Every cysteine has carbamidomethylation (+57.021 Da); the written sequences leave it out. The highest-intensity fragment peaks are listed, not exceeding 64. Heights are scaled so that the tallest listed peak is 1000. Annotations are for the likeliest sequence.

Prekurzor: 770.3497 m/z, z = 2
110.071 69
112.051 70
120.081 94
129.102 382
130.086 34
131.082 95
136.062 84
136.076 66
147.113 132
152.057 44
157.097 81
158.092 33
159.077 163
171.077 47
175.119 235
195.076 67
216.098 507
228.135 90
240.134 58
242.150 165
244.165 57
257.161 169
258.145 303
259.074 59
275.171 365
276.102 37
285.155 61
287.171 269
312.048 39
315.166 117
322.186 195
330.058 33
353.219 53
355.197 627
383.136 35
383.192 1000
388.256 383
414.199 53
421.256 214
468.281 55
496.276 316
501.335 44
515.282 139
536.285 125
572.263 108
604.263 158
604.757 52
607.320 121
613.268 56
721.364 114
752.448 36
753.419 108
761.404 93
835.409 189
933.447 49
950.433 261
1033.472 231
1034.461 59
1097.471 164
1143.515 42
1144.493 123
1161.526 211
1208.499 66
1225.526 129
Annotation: 216.098 -> b3, 287.171 -> a4, 950.433 -> y8, 175.119 -> y1, 1033.472 -> y9-64, 421.256 -> y3, 1161.526 -> y10-64, 322.186 -> y2, 835.409 -> y7, 1097.471 -> y9, 159.077 -> b2, 604.263 -> y10-18(2+), 1225.526 -> y10, 536.285 -> y4, 607.320 -> y5, 315.166 -> b4, 721.364 -> y6, 131.082 -> a2, 120.081 -> imm. F, 228.135 -> int(AGV), 1208.499 -> y10-17, 285.155 -> int(GVQ), 613.268 -> y10(2+), 604.757 -> y10-17(2+), 158.092 -> y1-17
Likeliest peptide: SAGVQM[Oxidation]DNNADVFR [0.99]
Elemental formula: C62H98N20O24S
Monoisotopic mass: 1538.6784 Da
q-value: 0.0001
From protein: Vacuolar H ATPase (vha-20, Q9XTY9)
Taxon: Caenorhabditis elegans
Precursor neutral mass: 1538.685 Da

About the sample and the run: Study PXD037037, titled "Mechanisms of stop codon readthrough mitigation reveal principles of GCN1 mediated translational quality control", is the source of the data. The study covers Caenorhabditis elegans and Homo sapiens. Protein digestion was performed with trypsin. Note that the data were acquired on Q Exactive HF with HCD fragmentation.